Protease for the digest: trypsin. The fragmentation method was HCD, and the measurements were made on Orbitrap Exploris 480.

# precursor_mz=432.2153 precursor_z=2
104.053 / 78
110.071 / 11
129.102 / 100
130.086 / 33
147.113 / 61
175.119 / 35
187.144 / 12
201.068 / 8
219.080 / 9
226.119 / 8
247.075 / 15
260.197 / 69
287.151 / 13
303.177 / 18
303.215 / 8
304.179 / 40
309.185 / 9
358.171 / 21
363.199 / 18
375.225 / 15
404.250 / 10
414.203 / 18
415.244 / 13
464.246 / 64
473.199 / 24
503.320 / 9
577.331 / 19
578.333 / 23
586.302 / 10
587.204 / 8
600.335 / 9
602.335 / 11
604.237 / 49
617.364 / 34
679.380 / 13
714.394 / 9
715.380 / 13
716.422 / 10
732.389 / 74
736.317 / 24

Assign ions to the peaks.
147.113 y1 +K; 260.197 y2 +L; 375.225 y3 +D; 503.320 y4 +K; 617.364 y5 +N; 309.185 y5 2+; 732.389 y6 +D; 247.075 b2 +MD; 604.237 b5 +NKD; 129.102 y1-H2O; 130.086 y1-NH3; 600.335 y5-NH3; 219.080 a2; 358.171 internal DNK; 473.199 internal DNKD; 104.053 imm. M

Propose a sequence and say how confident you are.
{"MDNKDLK": "90%"}

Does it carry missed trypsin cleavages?
No cut occurred after K4, so the count is 1.

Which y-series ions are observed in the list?
y1, y2, y3, y4, y5 and y6.